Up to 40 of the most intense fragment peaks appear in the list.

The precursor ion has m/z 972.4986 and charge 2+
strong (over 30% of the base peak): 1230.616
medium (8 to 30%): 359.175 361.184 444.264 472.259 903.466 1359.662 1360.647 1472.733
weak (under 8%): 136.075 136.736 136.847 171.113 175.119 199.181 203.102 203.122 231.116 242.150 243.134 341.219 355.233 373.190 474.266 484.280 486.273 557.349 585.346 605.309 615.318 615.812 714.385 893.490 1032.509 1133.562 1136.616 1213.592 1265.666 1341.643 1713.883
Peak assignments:
1230.616 → y11
1359.662 → y12
1472.733 → y13
359.175 → b4
903.466 → y8
472.259 → b5
444.264 → a5
361.184 → y3
203.122 → a2
242.150 → int(QI)
355.233 → int(AGLL)
714.385 → b7
231.116 → b2
175.119 → y1
615.812 → y11^2
373.190 → int(QIM)
1341.643 → y12-H2O
474.266 → y4
605.309 → y5
243.134 → int(LE)
1032.509 → y9
1213.592 → y11-NH3
557.349 → a6
486.273 → int(QIMI)
1713.883 → y16
1133.562 → y10
585.346 → b6
171.113 → int(VA)
341.219 → int(VAGL)
ID: MVAGLLEPTEGQIMIGER
ID confidence: very high, 99%
Also possible: none found
Mods: none; Chemical formula: C83H142N22O27S2; Monoisotopic mass: 1942.9856 Da; Error: -1.5 ppm; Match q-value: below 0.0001; From protein: ABC transporter related protein (Pden_5048, A1BC64); Residues: 48-65; Taxon: Paracoccus denitrificans

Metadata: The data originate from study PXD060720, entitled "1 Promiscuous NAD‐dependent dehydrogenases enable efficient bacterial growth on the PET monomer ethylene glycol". Sample origin: Paracoccus denitrificans SD1. The sample: material: cells. Enzyme used for proteolysis: trypsin. Which instrument and fragmentation? Orbitrap Exploris 480 and HCD.